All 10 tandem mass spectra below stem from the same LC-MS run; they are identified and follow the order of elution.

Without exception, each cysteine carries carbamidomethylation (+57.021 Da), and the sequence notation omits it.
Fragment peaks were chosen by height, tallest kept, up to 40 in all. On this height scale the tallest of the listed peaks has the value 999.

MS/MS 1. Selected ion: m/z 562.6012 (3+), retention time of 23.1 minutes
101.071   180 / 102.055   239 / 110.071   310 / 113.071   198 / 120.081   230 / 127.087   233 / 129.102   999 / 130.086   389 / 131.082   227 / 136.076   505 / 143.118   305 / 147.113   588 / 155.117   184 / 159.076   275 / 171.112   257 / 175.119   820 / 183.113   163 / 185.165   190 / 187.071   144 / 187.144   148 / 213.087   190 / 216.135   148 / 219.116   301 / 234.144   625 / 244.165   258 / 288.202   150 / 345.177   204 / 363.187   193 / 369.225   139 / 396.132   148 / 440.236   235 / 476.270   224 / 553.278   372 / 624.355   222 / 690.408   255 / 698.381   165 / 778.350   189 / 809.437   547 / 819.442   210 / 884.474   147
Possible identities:
#1 M[Oxidation]VEADDSLGGAAIQHR, probability 0.90
Theoretical neutral mass: 1684.7839 Da
Error: -1.3 ppm
Ion assignments: 175.119 [y1] | 440.236 [y3] | 624.355 [y5] | 809.437 [y8] | 183.113 [b2-64] | 219.116 [a2] | 101.071 [immonium Q] | 102.055 [immonium E] | 110.071 [immonium H]

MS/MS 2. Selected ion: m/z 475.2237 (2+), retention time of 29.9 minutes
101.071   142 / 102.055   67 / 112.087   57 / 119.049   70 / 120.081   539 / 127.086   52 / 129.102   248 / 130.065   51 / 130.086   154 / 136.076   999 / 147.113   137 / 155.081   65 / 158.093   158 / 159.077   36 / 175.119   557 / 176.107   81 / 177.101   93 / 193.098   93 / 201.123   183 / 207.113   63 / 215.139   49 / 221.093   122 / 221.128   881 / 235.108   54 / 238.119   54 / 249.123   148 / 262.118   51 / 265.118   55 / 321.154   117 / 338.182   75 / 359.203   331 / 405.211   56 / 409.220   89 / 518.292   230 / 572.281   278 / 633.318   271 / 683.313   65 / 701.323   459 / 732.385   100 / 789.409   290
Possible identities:
#1 TFEYAYR, probability 0.99
Theoretical neutral mass: 948.4341 Da
Error: -1.4 ppm
Ion assignments: 175.119 [y1] | 338.182 [y2] | 409.220 [y3] | 572.281 [y4] | 701.323 [y5] | 249.123 [b2] | 158.093 [y1-17] | 321.154 [y2-17] | 683.313 [y5-18] | 221.128 [a2] | 207.113 [internal YA-28] | 235.108 [internal YA] | 102.055 [immonium E] | 112.087 [immonium R-17] | 120.081 [immonium F] | 136.076 [immonium Y]

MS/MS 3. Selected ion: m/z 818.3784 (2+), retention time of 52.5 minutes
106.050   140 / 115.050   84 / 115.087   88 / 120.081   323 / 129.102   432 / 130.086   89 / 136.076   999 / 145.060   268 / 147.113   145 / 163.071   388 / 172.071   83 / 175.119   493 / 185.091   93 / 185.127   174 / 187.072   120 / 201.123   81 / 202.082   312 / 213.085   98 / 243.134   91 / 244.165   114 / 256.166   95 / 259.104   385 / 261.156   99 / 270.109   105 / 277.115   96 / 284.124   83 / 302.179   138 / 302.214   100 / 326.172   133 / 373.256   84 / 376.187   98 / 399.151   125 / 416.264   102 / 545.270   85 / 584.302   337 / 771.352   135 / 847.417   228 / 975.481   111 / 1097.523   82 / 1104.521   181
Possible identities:
#1 LAAADSGPLDEGYVGGGS, probability 0.90
Theoretical neutral mass: 1634.7424 Da
Error: -0.1 ppm
Ion assignments: 106.050 [y1] | 163.071 [y2] | 277.115 [y4] | 376.187 [y5] | 185.127 [b2] | 256.166 [b3] | 1097.523 [b12] | 145.060 [y2-18] | 202.082 [y3-18] | 259.104 [y4-18] | 115.050 [internal GG] | 172.071 [internal GGG] | 187.072 [internal AD] | 326.172 [internal PLD] | 136.076 [immonium Y]

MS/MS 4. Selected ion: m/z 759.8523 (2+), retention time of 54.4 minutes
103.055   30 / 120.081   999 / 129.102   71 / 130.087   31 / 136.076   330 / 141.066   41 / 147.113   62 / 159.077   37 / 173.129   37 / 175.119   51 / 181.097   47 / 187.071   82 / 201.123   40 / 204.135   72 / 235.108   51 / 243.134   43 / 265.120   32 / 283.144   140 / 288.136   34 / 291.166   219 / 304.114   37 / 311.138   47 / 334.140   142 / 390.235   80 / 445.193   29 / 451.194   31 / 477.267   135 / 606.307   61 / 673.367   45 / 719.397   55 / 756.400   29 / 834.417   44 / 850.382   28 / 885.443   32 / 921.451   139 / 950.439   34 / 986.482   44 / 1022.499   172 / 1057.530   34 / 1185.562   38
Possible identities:
#1 ADFYTSDLESVSGK, probability 0.99
Theoretical neutral mass: 1517.6886 Da
Error: +1.0 ppm
Ion assignments: 147.113 [y1] | 204.135 [y2] | 291.166 [y3] | 390.235 [y4] | 477.267 [y5] | 606.307 [y6] | 719.397 [y7] | 834.417 [y8] | 921.451 [y9] | 1022.499 [y10] | 1185.562 [y11] | 187.071 [b2] | 334.140 [b3] | 129.102 [y1-18] | 130.087 [y1-17] | 159.077 [a2] | 243.134 [internal LE] | 265.120 [internal YT] | 283.144 [internal FY-28] | 304.114 [internal TSD] | 311.138 [internal FY] | 445.193 [internal SDLE] | 120.081 [immonium F] | 136.076 [immonium Y]

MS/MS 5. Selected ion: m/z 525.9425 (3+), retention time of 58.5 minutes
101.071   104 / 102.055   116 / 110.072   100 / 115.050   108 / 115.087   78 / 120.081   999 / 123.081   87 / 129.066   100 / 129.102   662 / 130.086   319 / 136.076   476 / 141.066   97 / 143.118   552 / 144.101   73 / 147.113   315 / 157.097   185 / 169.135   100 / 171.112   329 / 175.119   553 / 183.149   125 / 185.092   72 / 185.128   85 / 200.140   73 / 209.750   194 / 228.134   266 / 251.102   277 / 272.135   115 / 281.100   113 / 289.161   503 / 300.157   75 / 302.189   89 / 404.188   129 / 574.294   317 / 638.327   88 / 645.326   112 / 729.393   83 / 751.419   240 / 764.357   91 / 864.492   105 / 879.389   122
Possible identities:
#1 AVVQVFEGTAGIDNR, probability 0.90
Theoretical neutral mass: 1574.8053 Da
Error: +0.3 ppm
Ion assignments: 175.119 [y1] | 289.161 [y2] | 404.188 [y3] | 574.294 [y5] | 645.326 [y6] | 171.112 [b2] | 272.135 [y2-17] | 143.118 [a2] | 129.066 [internal AG] | 200.140 [internal VQ-28] | 228.134 [internal VQ] | 101.071 [immonium Q] | 102.055 [immonium E] | 120.081 [immonium F]

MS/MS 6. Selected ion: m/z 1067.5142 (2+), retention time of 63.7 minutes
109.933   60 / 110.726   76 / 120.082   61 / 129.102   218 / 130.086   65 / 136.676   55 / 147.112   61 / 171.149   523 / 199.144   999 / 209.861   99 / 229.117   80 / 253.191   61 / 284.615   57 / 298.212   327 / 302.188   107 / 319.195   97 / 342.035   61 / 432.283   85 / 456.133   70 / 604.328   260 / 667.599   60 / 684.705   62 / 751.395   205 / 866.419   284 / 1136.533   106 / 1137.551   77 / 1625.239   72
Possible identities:
#1 VVVVENDDQGNVDFGDLTAK, probability 0.90
Theoretical neutral mass: 2133.0226 Da
Error: -4.1 ppm
Ion assignments: 147.112 [y1] | 319.195 [y3] | 432.283 [y4] | 604.328 [y6] | 751.395 [y7] | 866.419 [y8] | 199.144 [b2] | 298.212 [b3] | 129.102 [y1-18] | 130.086 [y1-17] | 171.149 [a2] | 229.117 [internal VE] | 120.082 [immonium F]

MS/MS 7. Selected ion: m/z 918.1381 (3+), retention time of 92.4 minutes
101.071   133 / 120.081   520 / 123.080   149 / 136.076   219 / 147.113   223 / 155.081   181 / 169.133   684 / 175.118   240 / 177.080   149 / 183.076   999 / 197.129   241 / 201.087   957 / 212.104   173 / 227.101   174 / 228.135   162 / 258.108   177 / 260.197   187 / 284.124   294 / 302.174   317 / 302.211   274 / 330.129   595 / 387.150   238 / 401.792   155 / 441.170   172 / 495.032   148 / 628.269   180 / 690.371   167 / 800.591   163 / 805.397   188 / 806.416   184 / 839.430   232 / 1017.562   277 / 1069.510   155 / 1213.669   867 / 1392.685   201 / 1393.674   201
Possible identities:
#1 [Acetyl]-SAEGSGPEGGSLLLNQPVVIDNGTASIK, probability 0.90
Theoretical neutral mass: 2751.3927 Da
Error: -0.1 ppm
Ion assignments: 147.113 [y1] | 260.197 [y2] | 690.371 [y7] | 805.397 [y8] | 1017.562 [y10] | 1213.669 [y12] | 201.087 [b2] | 330.129 [b3] | 387.150 [b4] | 628.269 [b7] | 183.076 [b2-18] | 1393.674 [b15-18] | 155.081 [internal GP] | 169.133 [internal PV-28] | 197.129 [internal PV] | 227.101 [internal PE] | 228.135 [internal LN] | 258.108 [internal AEG] | 284.124 [internal GPE] | 101.071 [immonium Q]

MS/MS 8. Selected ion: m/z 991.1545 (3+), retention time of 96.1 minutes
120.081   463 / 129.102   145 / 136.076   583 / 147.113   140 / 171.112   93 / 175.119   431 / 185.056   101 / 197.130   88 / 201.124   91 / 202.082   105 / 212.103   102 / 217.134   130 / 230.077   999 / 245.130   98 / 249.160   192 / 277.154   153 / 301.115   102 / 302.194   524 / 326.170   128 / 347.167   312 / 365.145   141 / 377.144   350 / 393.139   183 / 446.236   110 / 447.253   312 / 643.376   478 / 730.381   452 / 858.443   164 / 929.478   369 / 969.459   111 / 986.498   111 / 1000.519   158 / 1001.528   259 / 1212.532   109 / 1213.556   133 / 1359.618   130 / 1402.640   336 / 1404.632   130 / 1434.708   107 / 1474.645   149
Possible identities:
#1 DLPFIGGQEGGGTVAAVSDEAAAQGINVGDR, probability 0.90
Theoretical neutral mass: 2970.4319 Da
Error: +3.3 ppm
Ion assignments: 175.119 [y1] | 347.167 [y3] | 446.236 [y4] | 730.381 [y7] | 858.443 [y8] | 929.478 [y9] | 1000.519 [y10] | 1402.640 [y14] | 326.170 [b3] | 1212.532 [b13-17] | 201.124 [a2] | 301.115 [internal EGGG] | 120.081 [immonium F]

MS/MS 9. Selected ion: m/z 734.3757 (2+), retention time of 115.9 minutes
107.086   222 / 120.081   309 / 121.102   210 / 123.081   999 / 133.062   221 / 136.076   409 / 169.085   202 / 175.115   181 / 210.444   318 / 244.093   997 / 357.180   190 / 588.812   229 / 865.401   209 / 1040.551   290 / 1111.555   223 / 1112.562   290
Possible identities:
#1 DQIAEIFFESIR, probability 0.90
Theoretical neutral mass: 1466.7405 Da
Error: -2.5 ppm
Ion assignments: 1040.551 [y8] | 244.093 [b2] | 357.180 [b3] | 120.081 [immonium F]

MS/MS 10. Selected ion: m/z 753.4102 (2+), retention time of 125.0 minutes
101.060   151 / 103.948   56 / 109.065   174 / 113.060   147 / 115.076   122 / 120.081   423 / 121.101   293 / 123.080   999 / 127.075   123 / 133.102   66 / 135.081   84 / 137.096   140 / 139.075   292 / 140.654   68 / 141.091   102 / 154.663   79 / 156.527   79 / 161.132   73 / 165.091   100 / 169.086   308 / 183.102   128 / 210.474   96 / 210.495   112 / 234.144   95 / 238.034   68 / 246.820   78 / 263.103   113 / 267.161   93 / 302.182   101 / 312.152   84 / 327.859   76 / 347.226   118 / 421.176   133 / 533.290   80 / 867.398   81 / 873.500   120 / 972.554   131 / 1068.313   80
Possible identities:
#1 GTFDLVNILADLSK, probability 0.90
Theoretical neutral mass: 1504.8137 Da
Error: -5.2 ppm
Ion assignments: 234.144 [y2] | 347.226 [y3] | 533.290 [y5] | 873.500 [y8] | 972.554 [y9] | 421.176 [b4] | 120.081 [immonium F]

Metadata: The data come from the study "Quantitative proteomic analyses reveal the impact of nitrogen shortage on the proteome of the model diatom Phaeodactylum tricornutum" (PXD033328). Source species: Phaeodactylum tricornutum. The study provides a reference proteome of the model diatom Phaeodactylum tricornutum under nitrogen shortage. Cells were grown for 7 days in triplicate flasks in nitrogen-rich (10N10P) or nitrate-free (00N10P) artificial seawater medium, and proteomes were compared by label-free quantitative proteomics. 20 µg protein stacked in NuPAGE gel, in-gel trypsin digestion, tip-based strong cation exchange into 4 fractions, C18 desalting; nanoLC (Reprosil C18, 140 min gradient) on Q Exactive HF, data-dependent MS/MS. Digested with trypsin. Mass spectrometer Q Exactive HF, fragmentation HCD.